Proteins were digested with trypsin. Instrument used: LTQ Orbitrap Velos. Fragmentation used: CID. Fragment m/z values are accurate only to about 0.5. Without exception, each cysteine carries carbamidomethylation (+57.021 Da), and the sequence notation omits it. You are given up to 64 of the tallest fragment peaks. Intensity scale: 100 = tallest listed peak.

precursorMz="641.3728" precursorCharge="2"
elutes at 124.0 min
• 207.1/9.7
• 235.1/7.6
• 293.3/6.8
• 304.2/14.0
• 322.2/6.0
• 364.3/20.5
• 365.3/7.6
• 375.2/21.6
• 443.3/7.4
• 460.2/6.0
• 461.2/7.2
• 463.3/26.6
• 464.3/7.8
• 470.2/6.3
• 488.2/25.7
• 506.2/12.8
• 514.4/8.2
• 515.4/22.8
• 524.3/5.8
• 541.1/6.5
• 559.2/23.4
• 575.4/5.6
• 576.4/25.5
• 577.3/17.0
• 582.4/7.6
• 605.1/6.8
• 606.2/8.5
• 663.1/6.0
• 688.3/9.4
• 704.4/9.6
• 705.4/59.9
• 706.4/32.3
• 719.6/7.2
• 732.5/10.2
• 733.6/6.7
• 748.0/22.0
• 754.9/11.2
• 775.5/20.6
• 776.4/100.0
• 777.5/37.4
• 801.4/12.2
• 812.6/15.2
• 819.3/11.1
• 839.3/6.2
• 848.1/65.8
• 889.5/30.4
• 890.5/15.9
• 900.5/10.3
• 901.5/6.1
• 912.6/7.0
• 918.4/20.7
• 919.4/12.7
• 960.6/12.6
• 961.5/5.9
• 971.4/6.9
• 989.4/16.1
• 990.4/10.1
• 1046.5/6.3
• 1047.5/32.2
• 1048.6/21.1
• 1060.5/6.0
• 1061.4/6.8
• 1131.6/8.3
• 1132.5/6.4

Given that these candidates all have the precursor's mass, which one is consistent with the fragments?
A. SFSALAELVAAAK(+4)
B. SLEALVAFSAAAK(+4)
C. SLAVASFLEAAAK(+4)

A (SFSALAELVAAAK(+4)). b and y ions matched: 19 for A, 8 for B and 9 for C.

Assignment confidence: secure
Ion assignments:
293.3 → y3
364.3 → y4
463.3 → y5
576.4 → y6
705.4 → y7
776.4 → y8
889.5 → y9
960.6 → y10
1047.5 → y11
524.3 → y11++
235.1 → b2
322.2 → b3
506.2 → b5
577.3 → b6
819.3 → b8
918.4 → b9
989.4 → b10
1060.5 → b11
1131.6 → b12
515.4 → y11-H2O++
304.2 → b3-H2O
375.2 → b4-H2O
488.2 → b5-H2O
559.2 → b6-H2O
688.3 → b7-H2O
801.4 → b8-H2O
900.5 → b9-H2O
971.4 → b10-H2O
207.1 → a2
464.3 → y5 isotope
777.5 → y8 isotope
890.5 → y9 isotope
901.5 → b9-H2O isotope
919.4 → b9 isotope
990.4 → b10 isotope
1048.6 → y11 isotope
1132.5 → b12 isotope